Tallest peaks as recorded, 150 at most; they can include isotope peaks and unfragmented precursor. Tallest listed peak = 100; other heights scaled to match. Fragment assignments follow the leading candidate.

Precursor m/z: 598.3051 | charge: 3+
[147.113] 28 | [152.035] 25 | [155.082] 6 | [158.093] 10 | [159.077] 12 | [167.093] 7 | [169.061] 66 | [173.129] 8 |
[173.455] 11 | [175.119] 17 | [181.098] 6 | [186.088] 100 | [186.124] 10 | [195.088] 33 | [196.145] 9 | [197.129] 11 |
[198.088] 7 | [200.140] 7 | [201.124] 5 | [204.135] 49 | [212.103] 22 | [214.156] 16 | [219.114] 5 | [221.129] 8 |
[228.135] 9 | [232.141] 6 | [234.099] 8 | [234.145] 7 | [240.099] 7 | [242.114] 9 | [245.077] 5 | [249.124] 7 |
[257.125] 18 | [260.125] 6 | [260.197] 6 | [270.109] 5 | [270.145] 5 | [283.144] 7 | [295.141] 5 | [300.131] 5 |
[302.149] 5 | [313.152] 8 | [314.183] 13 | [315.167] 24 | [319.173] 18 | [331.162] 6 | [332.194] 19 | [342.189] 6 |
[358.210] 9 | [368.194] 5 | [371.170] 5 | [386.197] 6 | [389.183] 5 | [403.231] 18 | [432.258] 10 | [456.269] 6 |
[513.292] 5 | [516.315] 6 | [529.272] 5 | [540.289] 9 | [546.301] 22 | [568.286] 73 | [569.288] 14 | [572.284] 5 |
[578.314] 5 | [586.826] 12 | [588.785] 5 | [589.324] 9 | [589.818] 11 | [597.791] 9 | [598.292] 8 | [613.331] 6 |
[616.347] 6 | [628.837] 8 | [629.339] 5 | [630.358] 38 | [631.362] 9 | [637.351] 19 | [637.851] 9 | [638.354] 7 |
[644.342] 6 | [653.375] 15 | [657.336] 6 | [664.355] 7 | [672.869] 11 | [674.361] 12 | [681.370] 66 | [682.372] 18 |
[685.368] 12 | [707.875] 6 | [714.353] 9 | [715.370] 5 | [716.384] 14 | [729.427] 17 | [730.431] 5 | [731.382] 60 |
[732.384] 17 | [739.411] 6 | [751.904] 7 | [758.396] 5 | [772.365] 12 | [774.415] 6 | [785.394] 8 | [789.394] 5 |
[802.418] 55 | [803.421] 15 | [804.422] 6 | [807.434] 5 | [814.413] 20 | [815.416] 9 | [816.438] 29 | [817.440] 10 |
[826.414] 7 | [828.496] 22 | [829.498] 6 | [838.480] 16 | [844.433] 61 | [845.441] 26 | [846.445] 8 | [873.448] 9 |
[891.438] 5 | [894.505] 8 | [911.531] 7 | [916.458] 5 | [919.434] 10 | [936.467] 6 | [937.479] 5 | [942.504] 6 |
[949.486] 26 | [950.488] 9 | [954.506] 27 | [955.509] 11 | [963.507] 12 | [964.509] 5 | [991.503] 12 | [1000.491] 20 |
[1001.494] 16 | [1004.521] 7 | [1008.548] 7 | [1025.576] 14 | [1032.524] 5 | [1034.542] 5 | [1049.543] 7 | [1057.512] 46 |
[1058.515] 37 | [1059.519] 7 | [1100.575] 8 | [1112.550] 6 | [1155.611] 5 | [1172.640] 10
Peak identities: 175.119 y_1 +R, 232.141 y_2 +G, 319.173 y_3 +S, 432.258 y_4 +I, 546.301 y_5 +N, 674.361 y_6 +Q, 731.382 y_7 +G, 802.418 y_8 +A, 949.486 y_9 +F, 1112.550 y_10 +Y, 342.189 b_3 +RNA, 568.286 b_5 +PE, 681.370 b_6 +I, 844.433 b_7 +Y, 991.503 b_8 +F, 158.093 y_1-NH3, 302.149 y_3-NH3, 529.272 y_5-NH3, 657.336 y_6-NH3, 714.353 y_7-NH3, 785.394 y_8-NH3, 540.289 a_5, 653.375 a_6, 816.438 a_7, 963.507 a_8, 257.125 internal-AGQ, 300.131 internal-GQN, 315.167 internal-NIS, 371.170 internal-AGQN, 569.288 b_5 iso1, 682.372 b_6 iso1, 732.384 y_7 iso1, 803.421 y_8 iso1, 804.422 y_8 iso2, 817.440 a_7 iso1, 845.441 b_7 iso1, 846.445 b_7 iso2, 950.488 y_9 iso1, 964.509 a_8 iso1
Rank 1: RNAPEIYFAGQNISGR
How sure: 0.45
Other contenders: RNAPEIYFAGQNLSGR (0.45)
Leucine and isoleucine cannot be told apart here.
Measured neutral mass: 1791.893 Da

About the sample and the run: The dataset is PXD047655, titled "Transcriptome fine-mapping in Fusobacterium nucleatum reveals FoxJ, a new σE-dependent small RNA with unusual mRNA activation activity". The sample was taken from Fusobacterium nucleatum subsp. nucleatum ATCC 23726. Experimental condition: strain: ATCC 23726; material: cells; genome: NZ_CP028109.1. Proteins were proteolysed with trypsin. Recorded with HCD fragmentation (instrument: Orbitrap Fusion).